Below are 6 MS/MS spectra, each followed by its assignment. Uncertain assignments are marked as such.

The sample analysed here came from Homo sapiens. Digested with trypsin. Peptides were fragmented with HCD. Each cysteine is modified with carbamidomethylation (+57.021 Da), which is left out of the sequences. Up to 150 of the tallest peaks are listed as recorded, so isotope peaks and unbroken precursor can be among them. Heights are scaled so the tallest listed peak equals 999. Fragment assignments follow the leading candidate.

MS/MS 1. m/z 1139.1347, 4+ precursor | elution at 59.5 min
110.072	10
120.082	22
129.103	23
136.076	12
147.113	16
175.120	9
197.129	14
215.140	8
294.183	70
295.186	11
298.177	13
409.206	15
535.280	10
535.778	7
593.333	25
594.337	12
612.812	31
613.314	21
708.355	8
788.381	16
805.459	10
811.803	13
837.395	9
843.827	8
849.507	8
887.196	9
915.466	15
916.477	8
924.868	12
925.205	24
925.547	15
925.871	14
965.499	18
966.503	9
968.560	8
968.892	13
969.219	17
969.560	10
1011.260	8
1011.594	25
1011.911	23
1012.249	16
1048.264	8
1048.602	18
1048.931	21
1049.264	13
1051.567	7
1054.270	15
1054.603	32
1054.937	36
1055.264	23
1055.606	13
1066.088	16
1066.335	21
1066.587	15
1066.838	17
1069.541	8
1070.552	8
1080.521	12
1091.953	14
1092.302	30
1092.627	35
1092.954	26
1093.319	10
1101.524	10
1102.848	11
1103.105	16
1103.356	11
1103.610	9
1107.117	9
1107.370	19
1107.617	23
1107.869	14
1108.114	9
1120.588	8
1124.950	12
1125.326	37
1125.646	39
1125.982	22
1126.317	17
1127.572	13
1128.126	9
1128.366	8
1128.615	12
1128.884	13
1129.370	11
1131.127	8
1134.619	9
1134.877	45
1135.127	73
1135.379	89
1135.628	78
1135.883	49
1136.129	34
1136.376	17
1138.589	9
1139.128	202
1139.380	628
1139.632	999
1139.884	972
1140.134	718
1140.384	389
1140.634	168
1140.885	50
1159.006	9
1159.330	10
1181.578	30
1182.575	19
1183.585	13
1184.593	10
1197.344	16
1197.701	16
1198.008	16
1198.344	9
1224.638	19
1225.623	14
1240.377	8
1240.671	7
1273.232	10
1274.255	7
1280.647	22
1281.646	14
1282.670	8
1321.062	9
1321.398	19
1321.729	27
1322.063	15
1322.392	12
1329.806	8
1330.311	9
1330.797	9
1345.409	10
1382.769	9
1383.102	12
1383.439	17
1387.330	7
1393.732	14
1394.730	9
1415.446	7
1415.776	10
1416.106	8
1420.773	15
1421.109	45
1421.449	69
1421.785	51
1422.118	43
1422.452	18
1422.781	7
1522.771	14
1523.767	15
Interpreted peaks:
y1 +K 147.113
y2 +F 294.183
y3 +D 409.206
y5 +AL 593.333
y6 +D 708.355
y7 +E 837.395
y8 +K 965.499
y9 +D 1080.521
y10 +T 1181.578
y11 +V 1280.647
y12 +I 1393.732
y13 +E 1522.771
b22^2+ 1273.232
b23^2+ +I 1329.806
b24^3+ +N 924.868
b25^3+ +M 968.560
b26^3+ +K 1011.260
b27^3+ +E 1054.270
b28^3+ +I 1091.953
b34^3+ 1321.062
b37^3+ +ALD 1420.773
y1-H2O 129.103
precursor-H2O^4+ 1134.619
precursor-NH3^4+ 1134.877
precursor^4+ 1139.128
Imm-H 110.072
Imm-F 120.082
y2 iso1 295.186
y5 iso1 594.337
b24^3+ iso1 925.205
b24^3+ iso2 925.547
y8 iso1 966.503
b25^3+ iso1 968.892
b25^3+ iso2 969.219
b25^3+ iso3 969.560
b26^3+ iso1 1011.594
b27^3+ iso1 1054.603
b27^3+ iso2 1054.937
b27^3+ iso3 1055.264
precursor-NH3^4+ iso1 1135.127
precursor-NH3^4+ iso2 1135.379
precursor-NH3^4+ iso3 1135.628
precursor^4+ iso1 1139.380
precursor^4+ iso2 1139.632
precursor^4+ iso3 1139.884
y10 iso1 1182.575
y10 iso2 1183.585
y10 iso3 1184.593
y11 iso1 1281.646
b34^3+ iso1 1321.398
b34^3+ iso2 1321.729
b34^3+ iso3 1322.063
b23^2+ iso1 1330.311
y12 iso1 1394.730
b37^3+ iso1 1421.109
b37^3+ iso2 1421.449
b37^3+ iso3 1421.785
y13 iso1 1523.767
Best match: EGFPITAIREIKILRQLTHQSIINMKEIVTDKEDALDFK
Estimated probability: 0.90
Mods: none
Share of listed intensity explained: 61%
Species: Homo sapiens
Neutral mass: 4552.510 Da

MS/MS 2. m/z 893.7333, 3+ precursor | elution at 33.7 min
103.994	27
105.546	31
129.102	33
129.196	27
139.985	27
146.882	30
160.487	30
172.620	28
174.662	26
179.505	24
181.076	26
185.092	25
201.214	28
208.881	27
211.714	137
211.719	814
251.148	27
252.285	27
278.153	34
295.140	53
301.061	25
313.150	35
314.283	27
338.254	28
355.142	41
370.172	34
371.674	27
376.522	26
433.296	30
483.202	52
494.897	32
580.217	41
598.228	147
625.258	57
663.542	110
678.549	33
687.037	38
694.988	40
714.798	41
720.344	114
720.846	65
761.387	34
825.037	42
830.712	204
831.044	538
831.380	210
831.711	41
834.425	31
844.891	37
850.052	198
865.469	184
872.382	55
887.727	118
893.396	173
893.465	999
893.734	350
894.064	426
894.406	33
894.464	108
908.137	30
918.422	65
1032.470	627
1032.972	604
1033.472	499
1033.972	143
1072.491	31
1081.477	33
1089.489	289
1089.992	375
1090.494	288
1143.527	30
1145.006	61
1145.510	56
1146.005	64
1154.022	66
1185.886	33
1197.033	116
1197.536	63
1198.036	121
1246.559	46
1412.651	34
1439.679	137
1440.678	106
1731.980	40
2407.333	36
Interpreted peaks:
y2 +MK 278.153
y7 872.382
y9 +SI 1072.491
y10 +A 1143.527
y13 +PQA 1439.679
y13^2+ 720.344
y16^2+ +MQH 918.422
y18^2+ +PM 1032.470
y19^2+ +N 1089.489
y21^2+ +SQ 1197.033
y22^3+ +P 830.712
y1-H2O 129.102
y20-NH3^2+ 1145.006
b4-H2O 355.142
b5-H2O 483.202
b6-NH3 598.228
precursor-NH3^3+ 887.727
precursor^3+ 893.396
int(PSQ-H2O) 295.140
int(PSQ) 313.150
int(GPSQ) 370.172
int(PMMQH) 625.258
y13^2+ iso1 720.846
y22^3+ iso1 831.044
y22^3+ iso2 831.380
y22^3+ iso3 831.711
precursor^3+ iso1 893.734
precursor^3+ iso2 894.064
precursor^3+ iso3 894.406
y18^2+ iso1 1032.972
y18^2+ iso2 1033.472
y18^2+ iso3 1033.972
y19^2+ iso1 1089.992
y19^2+ iso2 1090.494
y20-NH3^2+ iso1 1145.510
y20-NH3^2+ iso2 1146.005
y21^2+ iso1 1197.536
y21^2+ iso2 1198.036
y13 iso1 1440.678
Best match: MGPSQNPMMQHPQAASIYQSSEMK picked at isotope +1
Estimated probability: 0.90
Mods: none
Share of listed intensity explained: 63%
Species: Homo sapiens
Neutral mass: 2678.178 Da (M+1 peak)

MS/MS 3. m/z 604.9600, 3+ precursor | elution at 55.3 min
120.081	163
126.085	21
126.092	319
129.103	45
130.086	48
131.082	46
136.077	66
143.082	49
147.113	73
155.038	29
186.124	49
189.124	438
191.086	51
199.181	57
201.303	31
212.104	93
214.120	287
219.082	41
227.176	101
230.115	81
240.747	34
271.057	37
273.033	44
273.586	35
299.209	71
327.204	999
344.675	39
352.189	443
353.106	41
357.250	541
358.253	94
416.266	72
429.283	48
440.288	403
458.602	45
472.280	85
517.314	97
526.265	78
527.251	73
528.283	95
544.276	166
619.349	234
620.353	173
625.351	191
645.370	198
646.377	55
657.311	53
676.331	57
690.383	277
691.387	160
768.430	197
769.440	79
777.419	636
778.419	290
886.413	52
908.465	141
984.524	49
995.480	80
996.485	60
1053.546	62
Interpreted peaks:
y1 +K 147.113
y3 +PL 357.250
y4 +D 472.280
y5 +F 619.349
y6 +A 690.383
y7 +S 777.419
y8 +M 908.465
y9 +S 995.480
b5 544.276
y1-H2O 129.103
y1-NH3 130.086
b5-H2O 526.265
b5-NH3 527.251
b6-H2O 657.311
b9-H2O 886.413
int(AAS-H2O) 212.104
int(AAS) 230.115
Imm-F 120.081
y3 iso1 358.253
y5 iso1 620.353
y6 iso1 691.387
y7 iso1 778.419
y9 iso1 996.485
Best match: QSTQVMAASMSAFDPLK picked at isotope +1
Estimated probability: 0.90
Mods: none
Share of listed intensity explained: 43%
Species: Homo sapiens
Neutral mass: 1811.858 Da (M+1 peak)

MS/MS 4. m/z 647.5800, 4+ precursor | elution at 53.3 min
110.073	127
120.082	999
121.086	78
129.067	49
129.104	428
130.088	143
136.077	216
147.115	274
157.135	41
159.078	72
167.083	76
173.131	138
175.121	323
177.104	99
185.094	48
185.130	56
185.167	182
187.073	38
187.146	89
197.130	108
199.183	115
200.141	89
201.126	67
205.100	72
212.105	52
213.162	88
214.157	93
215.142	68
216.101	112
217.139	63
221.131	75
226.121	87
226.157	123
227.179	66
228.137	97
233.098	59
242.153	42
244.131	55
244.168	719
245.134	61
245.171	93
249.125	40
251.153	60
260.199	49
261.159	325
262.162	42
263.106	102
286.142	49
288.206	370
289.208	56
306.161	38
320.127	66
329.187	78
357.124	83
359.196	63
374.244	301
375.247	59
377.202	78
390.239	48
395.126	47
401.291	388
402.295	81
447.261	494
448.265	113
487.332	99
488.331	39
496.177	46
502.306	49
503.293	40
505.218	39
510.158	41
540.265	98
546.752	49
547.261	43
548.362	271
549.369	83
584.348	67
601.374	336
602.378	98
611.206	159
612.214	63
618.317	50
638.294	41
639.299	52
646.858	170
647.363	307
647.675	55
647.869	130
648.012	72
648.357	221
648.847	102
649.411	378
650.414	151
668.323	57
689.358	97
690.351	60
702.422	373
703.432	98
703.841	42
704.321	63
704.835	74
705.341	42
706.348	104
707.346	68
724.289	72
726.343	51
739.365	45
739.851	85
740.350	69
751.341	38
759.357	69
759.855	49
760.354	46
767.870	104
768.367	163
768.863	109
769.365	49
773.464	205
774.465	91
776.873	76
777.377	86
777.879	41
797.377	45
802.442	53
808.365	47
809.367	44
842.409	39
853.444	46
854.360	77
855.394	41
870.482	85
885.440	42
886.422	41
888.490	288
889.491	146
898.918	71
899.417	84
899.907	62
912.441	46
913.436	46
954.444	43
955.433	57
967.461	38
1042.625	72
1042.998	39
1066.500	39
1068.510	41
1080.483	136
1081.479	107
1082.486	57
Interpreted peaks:
y1 +K 147.115
y2 +N 261.159
y3 +L 374.244
y4 +I 487.332
y4^2+ 244.168
y5 +N 601.374
y6 +T 702.422
y7 +A 773.464
y8 +D 888.490
y14^2+ 776.873
b2 +AL 185.130
y1-H2O 129.104
y1-NH3 130.088
y2-NH3 244.131
y5-NH3 584.348
y8-H2O 870.482
a2 157.135
int(GFD) 320.127
int(TNI) 329.187
Imm-F 120.082
Imm-F iso1 121.086
y2 iso1 262.162
y3 iso1 375.247
y4 iso1 488.331
y5 iso1 602.378
y6 iso1 703.432
y7 iso1 774.465
y14^2+ iso1 777.377
y14^2+ iso2 777.879
y8 iso1 889.491
Best match: ALEIIPRQLCDNAGFDATNILNK picked at isotope +1
Estimated probability: 0.40
Not ruled out: ALEIIPRQLCDN(+0.98)AGFDATNILNK (prob. 0.30); ALEIIPRQ(+0.98)LCDNAGFDATNILNK (prob. 0.20)
Species: Homo sapiens
Neutral mass: 2586.291 Da (M+1 peak)

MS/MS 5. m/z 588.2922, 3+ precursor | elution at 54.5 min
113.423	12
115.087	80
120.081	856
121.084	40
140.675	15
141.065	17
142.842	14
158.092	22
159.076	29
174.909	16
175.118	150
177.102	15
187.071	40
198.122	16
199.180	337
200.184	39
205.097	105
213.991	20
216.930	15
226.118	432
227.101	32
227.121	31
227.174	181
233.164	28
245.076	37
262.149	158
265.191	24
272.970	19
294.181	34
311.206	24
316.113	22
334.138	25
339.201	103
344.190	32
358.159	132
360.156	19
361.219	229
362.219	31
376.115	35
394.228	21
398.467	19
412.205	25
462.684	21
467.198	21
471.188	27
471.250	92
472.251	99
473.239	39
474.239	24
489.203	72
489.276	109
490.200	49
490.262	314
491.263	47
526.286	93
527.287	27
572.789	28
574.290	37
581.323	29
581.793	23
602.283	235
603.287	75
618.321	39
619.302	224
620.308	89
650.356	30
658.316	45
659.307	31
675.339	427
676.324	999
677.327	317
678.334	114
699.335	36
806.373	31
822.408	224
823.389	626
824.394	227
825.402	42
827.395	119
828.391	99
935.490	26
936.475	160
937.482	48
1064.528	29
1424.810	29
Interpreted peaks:
y1 +R 175.118
y2 +S 262.149
y3 +V 361.219
y4 +Q(+0.98) 490.262
y5 +E 619.302
y6 +G 676.324
y7 +F 823.389
y7^2+ 412.205
y8 +I 936.475
y9 +Q 1064.528
b2 +LL 227.174
b4 +ED 471.250
b5 +M 602.283
b6 +P 699.335
b7 +Q 827.395
y1-NH3 158.092
y3-NH3 344.190
y4-H2O 472.251
y4-NH3 473.239
y6-H2O 658.316
y6-NH3 659.307
y7-NH3 806.373
y10-NH3^2+ 572.789
a2 199.180
a5 574.290
int(GE-CO) 159.076
int(FG-CO) 177.102
int(GE) 187.071
int(PQ-CO) 198.122
int(FG) 205.097
int(PQ) 226.118
int(ED) 245.076
int(GEQ(+0.98)) 316.113
int(FGE) 334.138
int(PQI) 339.201
int(LED) 358.159
int(EDM) 376.115
int(LEDM) 489.203
Imm-F 120.081
Imm-F iso1 121.084
a2 iso1 200.184
int(PQ) iso1 227.121
y3 iso1 362.219
y4-NH3 iso1 474.239
y4 iso1 491.263
b5 iso1 603.287
y5 iso1 620.308
y6 iso1 677.327
y6 iso2 678.334
y7 iso1 824.394
y7 iso2 825.402
b7 iso1 828.391
y8 iso1 937.482
Best match: LLEDMPQIFGEQ(+0.98)VSR
Estimated probability: 0.99
Mods: deamidation on Q12
Share of listed intensity explained: 82%
Species: Homo sapiens
Neutral mass: 1761.855 Da

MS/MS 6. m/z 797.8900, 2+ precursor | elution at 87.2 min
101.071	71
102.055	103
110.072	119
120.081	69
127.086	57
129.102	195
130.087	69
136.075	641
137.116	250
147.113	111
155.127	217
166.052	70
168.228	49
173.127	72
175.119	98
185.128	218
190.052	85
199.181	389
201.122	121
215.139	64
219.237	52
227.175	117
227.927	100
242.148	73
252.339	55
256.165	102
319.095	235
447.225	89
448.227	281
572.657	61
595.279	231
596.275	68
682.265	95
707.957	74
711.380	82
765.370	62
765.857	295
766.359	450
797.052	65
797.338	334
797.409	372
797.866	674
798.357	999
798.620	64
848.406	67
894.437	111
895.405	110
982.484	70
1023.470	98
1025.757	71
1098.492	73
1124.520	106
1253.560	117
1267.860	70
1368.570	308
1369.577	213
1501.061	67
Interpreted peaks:
y1 +R 175.119
y4 +EYQ(+0.98) 596.275
y6 +AV 766.359
y7 +E 895.405
y8 +Q 1023.470
y9 +T 1124.520
y10 +E 1253.560
y11 +D 1368.570
b2 +IL 227.175
b9-NH3 982.484
a2 199.181
Imm-Q 101.071
Imm-E 102.055
Imm-Y 136.075
y11 iso1 1369.577
Best match: ILDETQEAVEYQ(+0.98)R
Estimated probability: 0.75
Not ruled out: ILDETQ(+0.98)EAVEYQR (prob. 0.15)
Positional isomers that this scan does not fully resolve.
Species: Homo sapiens
Neutral mass: 1593.765 Da